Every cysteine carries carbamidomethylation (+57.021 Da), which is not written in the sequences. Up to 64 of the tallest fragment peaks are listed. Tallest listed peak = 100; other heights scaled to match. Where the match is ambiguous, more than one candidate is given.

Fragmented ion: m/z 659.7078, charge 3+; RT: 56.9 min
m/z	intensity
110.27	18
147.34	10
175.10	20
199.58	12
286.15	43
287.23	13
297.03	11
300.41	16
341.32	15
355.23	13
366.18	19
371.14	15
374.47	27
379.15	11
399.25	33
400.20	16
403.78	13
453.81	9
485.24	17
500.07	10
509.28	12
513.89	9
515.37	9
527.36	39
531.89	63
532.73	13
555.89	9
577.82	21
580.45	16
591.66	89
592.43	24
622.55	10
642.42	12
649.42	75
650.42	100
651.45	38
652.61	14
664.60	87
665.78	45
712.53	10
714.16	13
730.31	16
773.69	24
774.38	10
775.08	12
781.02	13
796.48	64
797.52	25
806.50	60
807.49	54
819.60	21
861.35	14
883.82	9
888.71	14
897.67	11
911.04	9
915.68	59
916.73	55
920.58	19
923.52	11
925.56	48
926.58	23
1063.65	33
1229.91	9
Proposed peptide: AIRPVLPPAHEFPYTIR
Confidence: very strong, 99%
Chemical formula: C94H145N25O22
Precursor error: +1.0 ppm
Explained intensity: 45%
Backbone bonds with an ion: 8 of 16
From protein: Polyribonucleotide nucleotidyltransferase (pnp, A9W8P8)
Protein positions: 411-427
Protein's organism: Methylorubrum extorquens
Neutral mass: 1976.102 Da
Order not fixed by the main ion series: A1-R3, P4-L6, P8-A9, P13-I16
Assignments: y1 175.10, b3 341.32, y8+++ 355.23, b7++ 374.47, y8++ 531.89, b11++ 591.66, y5 649.42, b6 650.42, b6 M+1 651.45, y11++ 664.60, y6 796.48, y6 M+1 797.52, b9 915.68, y7 925.56, y7 M+1 926.58

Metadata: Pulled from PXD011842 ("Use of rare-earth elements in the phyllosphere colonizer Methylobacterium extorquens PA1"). Species: Methylorubrum extorquens PA1. Experimental condition: strain: PA1; material: bacterial cells. Digestion was done with trypsin. The instrument in this experiment was Orbitrap Fusion; ions were fragmented by HCD. Fragment m/z values are accurate only to about 0.5.